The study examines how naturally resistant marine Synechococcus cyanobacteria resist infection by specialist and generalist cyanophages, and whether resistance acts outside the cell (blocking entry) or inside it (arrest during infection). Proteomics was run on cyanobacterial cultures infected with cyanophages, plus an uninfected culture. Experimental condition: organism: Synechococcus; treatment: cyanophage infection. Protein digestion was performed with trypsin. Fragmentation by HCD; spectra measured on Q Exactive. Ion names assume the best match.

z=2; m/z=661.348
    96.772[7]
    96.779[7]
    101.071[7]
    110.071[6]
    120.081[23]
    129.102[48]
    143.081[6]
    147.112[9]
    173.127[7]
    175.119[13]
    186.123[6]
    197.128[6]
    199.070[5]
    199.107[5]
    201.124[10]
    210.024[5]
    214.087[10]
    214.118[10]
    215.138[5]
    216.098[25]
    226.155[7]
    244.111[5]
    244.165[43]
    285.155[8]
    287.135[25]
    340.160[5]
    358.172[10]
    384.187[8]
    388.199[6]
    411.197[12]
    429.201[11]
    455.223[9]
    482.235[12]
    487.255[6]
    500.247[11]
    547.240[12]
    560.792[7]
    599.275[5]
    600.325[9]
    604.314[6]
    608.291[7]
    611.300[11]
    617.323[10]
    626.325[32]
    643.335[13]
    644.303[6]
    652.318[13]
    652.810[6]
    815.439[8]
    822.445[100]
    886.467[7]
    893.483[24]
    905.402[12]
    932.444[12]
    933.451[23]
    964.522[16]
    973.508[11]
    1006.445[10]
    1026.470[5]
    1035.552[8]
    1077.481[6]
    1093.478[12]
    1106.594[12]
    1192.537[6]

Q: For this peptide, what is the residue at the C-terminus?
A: Arginine (R)

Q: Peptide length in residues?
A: 13 residues in total.

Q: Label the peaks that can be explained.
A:
175.119 y1+
626.325 y5+
822.445 y7+
893.483 y8+
964.522 y9+
1035.552 y10+
1106.594 y11+
216.098 b2+
287.135 b3+
358.172 b4+
500.247 b6+
199.070 b2-NH3+
340.160 b4-H2O+
411.197 b5-H2O+
482.235 b6-H2O+
214.118 internal AAA
285.155 internal AAAA
101.071 imm. Q

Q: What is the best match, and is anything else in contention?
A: SQAAAAPVPPQER
P(correct): 99%
Next best: none